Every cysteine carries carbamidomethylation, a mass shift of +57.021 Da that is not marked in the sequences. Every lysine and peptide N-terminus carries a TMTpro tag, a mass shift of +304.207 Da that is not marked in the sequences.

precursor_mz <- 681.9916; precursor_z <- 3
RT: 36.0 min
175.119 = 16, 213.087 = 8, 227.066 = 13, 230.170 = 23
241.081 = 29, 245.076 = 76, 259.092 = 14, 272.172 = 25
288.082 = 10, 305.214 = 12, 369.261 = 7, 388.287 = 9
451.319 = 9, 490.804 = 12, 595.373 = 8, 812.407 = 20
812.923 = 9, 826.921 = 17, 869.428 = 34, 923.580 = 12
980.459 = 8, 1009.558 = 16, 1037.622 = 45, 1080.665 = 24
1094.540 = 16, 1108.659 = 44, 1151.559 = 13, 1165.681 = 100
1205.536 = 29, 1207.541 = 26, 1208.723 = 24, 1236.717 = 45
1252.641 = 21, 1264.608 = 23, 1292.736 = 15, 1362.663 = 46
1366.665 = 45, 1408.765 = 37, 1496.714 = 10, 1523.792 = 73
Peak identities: 369.261 -> b1++ +K; 923.580 -> b3 +GQ(+0.98); 490.804 -> b4++ +G; 1037.622 -> b5 +G; 1108.659 -> b6 +A; 1165.681 -> b7 +G; 1236.717 -> b8 +A; 1408.765 -> b10 +GD; 1523.792 -> b11 +D; 826.921 -> b12++ +E; 245.076 -> y2-H2O; 1080.665 -> a6; 1208.723 -> a8; 241.081 -> internal EE-H2O; 259.092 -> internal EE; 288.082 -> internal GDD; 305.214 -> intact tag
Putative IDs:
- KGQ(+0.98)GGAGAGDDEEED - 0.95
Chemical formula: C70[13C]14H132N18[15N]4O36 | Theoretical neutral mass: 2042.9526 Da | Error: +0.2 ppm | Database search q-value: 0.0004 | From protein: Small ribosomal subunit protein uS4 (Rps9, Q6ZWN5) | Residues whose order the peaks leave open: G2-Q3, G9-D10, E13-D15

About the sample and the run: Taxon: Mus musculus. Cleaved with trypsin. Acquisition instrument: Orbitrap Fusion Lumos.